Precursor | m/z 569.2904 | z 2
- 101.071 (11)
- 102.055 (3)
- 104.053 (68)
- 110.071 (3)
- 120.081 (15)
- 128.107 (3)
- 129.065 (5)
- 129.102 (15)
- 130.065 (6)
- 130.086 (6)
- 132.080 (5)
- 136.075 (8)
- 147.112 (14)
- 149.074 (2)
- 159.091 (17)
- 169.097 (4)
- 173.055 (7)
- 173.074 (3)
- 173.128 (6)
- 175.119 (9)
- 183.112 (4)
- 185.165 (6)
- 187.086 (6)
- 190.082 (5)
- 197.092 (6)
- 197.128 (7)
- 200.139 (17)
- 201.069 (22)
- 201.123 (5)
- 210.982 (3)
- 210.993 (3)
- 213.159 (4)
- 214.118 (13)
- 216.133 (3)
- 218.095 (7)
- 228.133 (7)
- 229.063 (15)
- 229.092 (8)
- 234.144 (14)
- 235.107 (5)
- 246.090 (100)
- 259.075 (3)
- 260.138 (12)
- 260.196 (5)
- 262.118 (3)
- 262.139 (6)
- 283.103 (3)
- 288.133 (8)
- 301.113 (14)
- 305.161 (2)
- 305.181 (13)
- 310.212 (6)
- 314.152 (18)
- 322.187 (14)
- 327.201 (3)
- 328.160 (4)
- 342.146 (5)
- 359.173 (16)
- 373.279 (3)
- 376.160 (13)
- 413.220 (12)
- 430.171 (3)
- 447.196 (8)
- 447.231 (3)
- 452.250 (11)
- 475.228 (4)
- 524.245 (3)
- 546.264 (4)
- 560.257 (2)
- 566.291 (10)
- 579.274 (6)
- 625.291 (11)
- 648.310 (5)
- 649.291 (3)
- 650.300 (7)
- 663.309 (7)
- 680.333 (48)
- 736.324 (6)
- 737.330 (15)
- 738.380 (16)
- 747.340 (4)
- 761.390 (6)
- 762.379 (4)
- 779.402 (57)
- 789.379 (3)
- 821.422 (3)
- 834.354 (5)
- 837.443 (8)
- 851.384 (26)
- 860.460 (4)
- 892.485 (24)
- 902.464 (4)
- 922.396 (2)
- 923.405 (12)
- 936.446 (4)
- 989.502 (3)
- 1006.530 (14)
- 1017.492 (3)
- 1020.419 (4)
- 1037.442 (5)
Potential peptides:
#1 MNIVNNFASK | secure, 99%
Mass error: +1.2 ppm
Explained intensity: 56%
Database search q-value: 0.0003
From protein: RING-type E3 ubiquitin transferase (LOC116300724, A0A6P8IFH1)
Observed mass: 1136.566 Da
Explained peaks:
M immonium 104.053
F immonium 120.081
y1-H2O 129.102
y1-NH3 130.086
y1 147.112
IV-CO internal 185.165
NI-CO internal 200.139
IV internal 213.159
VN internal 214.118
y2-H2O 216.133
a2 218.095
NI internal 228.133
b2-NH3 229.063
NN internal 229.092
y2 234.144
b2 246.090
NF internal 262.118
y3 305.181
NIV internal 327.201
VNN internal 328.160
b3-NH3 342.146
b3 359.173
NNF internal 376.160
NNFA internal 447.196
y4 452.250
VNNF internal 475.228
y5 566.291
y6-NH3 663.309
y6 680.333
y7-H2O 761.390
y7-NH3 762.379
y7 779.402
y8 892.485
y9-NH3 989.502
y9 1006.530

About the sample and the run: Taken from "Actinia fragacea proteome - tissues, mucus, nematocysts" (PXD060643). The sample was taken from Actinia fragacea. Sample details: material: nematocysts; extract: SDT buffer protein extract, trypsin digest. Enzyme used for proteolysis: trypsin. For these measurements the instrument was Q Exactive HF.